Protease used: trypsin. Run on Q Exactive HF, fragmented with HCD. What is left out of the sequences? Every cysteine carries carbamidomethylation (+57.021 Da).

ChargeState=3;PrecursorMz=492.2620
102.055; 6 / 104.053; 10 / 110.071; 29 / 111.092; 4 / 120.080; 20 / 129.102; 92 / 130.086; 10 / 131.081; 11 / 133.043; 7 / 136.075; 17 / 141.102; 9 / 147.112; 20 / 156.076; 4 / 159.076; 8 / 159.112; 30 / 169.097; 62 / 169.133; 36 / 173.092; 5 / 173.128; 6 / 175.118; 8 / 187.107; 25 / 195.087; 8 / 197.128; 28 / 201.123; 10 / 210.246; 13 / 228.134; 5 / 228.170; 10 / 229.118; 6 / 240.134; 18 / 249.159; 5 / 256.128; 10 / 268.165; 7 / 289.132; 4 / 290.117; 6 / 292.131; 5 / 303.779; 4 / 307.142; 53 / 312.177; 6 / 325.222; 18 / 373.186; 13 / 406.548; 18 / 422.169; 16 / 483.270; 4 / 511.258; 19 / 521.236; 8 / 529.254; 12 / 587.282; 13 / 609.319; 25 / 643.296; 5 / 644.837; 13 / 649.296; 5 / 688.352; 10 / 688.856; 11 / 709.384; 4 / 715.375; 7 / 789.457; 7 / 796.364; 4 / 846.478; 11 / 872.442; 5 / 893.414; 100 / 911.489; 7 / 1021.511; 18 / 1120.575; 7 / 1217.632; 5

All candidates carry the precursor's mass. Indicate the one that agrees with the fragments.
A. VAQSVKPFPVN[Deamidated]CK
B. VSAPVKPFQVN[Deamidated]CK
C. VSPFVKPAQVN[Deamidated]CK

B

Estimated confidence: high
Peaks accounted for: 120.080 [imm F], 129.102 [y1-H2O], 130.086 [y1-NH3], 131.081 [int. SA-CO], 133.043 [imm C(cam)], 147.112 [y1], 159.076 [int. SA], 159.112 [a2], 169.097 [b2-H2O], 169.133 [int. PV-CO], 187.107 [b2], 197.128 [int. PV], 228.134 [int. QV], 228.170 [int. VK], 240.134 [b3-H2O], 256.128 [int. SAP], 268.165 [int. APV], 289.132 [y2-H2O], 290.117 [y2-NH3], 307.142 [y2], 325.222 [int. PVK], 373.186 [int. PFQ], 406.548 [y10^3+], 422.169 [y3], 511.258 [y8^2+], 521.236 [y4], 587.282 [int. PFQVN[Deamidated]], 609.319 [y10^2+], 644.837 [y11^2+], 649.296 [y5], 688.352 [y12^2+], 688.856 [y12^2+ iso1], 796.364 [y6], 893.414 [y7], 1021.511 [y8], 1120.575 [y9], 1217.632 [y10]